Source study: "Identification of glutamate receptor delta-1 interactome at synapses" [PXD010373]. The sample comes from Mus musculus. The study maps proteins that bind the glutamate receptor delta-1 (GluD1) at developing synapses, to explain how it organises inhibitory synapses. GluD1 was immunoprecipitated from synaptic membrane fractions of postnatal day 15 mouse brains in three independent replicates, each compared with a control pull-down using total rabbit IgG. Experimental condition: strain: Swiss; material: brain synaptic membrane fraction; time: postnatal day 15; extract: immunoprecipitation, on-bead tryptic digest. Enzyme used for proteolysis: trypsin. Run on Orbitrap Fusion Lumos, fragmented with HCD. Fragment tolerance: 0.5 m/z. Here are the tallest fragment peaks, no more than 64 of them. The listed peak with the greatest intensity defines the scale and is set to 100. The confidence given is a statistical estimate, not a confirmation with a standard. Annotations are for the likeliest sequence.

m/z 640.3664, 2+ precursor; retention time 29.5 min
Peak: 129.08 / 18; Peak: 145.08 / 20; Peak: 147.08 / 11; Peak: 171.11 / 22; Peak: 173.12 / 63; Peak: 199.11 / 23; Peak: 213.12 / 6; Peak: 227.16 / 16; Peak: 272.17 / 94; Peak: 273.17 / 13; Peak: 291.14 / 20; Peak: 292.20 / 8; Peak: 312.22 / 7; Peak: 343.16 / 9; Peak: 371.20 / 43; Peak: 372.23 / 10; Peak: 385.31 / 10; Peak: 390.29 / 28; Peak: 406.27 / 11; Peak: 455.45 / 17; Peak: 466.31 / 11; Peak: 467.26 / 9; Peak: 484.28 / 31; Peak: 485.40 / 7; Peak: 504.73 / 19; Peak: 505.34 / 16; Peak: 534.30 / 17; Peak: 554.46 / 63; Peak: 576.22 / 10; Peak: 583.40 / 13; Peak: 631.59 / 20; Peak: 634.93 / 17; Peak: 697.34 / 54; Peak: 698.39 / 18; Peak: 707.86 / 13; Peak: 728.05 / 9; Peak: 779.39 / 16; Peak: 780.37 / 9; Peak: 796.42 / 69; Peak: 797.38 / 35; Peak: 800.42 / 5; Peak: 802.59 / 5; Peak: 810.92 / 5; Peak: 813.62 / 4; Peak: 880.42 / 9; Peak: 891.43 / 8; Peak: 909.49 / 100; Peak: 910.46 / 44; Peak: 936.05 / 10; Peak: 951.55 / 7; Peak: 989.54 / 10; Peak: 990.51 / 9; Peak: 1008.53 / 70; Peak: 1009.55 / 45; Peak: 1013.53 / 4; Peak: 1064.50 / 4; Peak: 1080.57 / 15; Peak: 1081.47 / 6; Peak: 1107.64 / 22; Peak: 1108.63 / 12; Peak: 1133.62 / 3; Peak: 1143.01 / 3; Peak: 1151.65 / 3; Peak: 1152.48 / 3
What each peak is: 147.08 [y1] | 291.14 [y3] | 406.27 [y4] | 534.30 [y5] | 697.34 [y6] | 796.42 [y7] | 909.49 [y8] | 455.45 [y8^2] | 1008.53 [y9] | 504.73 [y9^2] | 1107.64 [y10] | 554.46 [y10^2] | 173.12 [b2] | 272.17 [b3] | 371.20 [b4] | 484.28 [b5] | 583.40 [b6] | 989.54 [b9] | 1133.62 [b11] | 129.08 [y1-18] | 779.39 [y7-17] | 891.43 [y8-18] | 466.31 [b5-18] | 145.08 [a2] | 343.16 [a4] | 631.59 [precursor-18^2] | 372.23 [b4 isotope] | 485.40 [b5 isotope] | 698.39 [y6 isotope] | 780.37 [y7-17 isotope] | 797.38 [y7 isotope] | 910.46 [y8 isotope] | 1009.55 [y9 isotope] | 1108.63 [y10 isotope]
Peptide matches:
1. TAVVLVYKDGSK [0.99]
Theoretical neutral mass: 1278.7184 Da
Precursor error: -0.1 ppm
Matched intensity: 77%
Protein: Rho guanine nucleotide exchange factor TIAM1 (Tiam1, Q60610)
Neutral mass: 1278.718 Da
Stretches of unproven order: T1-A2, G10-S11